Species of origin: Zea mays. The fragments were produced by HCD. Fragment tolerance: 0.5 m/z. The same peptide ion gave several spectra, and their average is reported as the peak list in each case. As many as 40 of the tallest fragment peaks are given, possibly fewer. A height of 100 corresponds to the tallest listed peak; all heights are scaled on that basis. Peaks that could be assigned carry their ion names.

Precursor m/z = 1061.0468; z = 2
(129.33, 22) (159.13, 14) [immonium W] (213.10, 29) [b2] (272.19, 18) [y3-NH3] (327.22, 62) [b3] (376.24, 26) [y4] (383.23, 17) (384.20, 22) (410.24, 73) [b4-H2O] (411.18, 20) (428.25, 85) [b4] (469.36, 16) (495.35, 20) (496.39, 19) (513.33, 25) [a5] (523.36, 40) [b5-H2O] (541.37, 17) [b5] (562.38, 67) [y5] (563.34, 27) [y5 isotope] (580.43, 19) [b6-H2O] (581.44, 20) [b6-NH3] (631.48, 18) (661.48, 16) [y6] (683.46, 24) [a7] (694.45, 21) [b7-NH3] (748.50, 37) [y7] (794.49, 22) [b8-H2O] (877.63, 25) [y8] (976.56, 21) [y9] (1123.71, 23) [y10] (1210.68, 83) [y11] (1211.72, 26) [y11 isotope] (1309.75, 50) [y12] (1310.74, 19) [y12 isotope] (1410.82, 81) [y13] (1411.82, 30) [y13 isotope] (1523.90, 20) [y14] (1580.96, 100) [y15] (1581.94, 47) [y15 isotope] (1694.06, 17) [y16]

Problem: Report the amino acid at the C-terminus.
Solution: That is lysine (K).

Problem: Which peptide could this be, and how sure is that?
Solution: PDNTIGLTVSFVESVWSAAK, probability 99%